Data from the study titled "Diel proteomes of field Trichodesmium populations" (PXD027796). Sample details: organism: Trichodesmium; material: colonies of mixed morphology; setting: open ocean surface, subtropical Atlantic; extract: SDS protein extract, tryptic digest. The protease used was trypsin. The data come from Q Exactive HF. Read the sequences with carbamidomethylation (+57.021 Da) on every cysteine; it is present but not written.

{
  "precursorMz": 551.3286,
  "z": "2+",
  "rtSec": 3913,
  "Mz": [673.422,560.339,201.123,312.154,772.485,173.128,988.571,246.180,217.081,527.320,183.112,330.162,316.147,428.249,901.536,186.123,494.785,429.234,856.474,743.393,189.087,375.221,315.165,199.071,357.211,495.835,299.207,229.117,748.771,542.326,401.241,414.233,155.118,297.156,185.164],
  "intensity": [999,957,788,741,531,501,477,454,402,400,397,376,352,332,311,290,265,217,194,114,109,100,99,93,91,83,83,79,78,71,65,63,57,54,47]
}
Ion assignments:
  246.180 y2
  375.221 y3
  560.339 y5
  673.422 y6
  772.485 y7
  901.536 y8
  988.571 y9
  494.785 y9(2+)
  201.123 b2
  330.162 b3
  429.234 b4
  542.326 b5
  856.474 b8
  357.211 y3-H2O
  183.112 b2-H2O
  312.154 b3-H2O
  173.128 a2
  401.241 a4
  186.123 internal GK
  189.087 internal SE-CO
  199.071 internal SE-H2O
  217.081 internal SE
  229.117 internal EV
  297.156 internal GKE-H2O
  299.207 internal LGK
  315.165 internal GKE
  316.147 internal SEV
  414.233 internal GKEV
  428.249 internal LGKE
First choice: LSEVLGKEVK, 99%
Modified residues: none
Molecular formula: C49H88N12O16
Calculated mass: 1100.6441 Da
Precursor error: -1.3 ppm
Explained intensity: 92%
Cleavages seen: 7 of 9
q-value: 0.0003
Observed mass: 1100.643 Da
Stretches of unproven order: G6-K7, V9-K10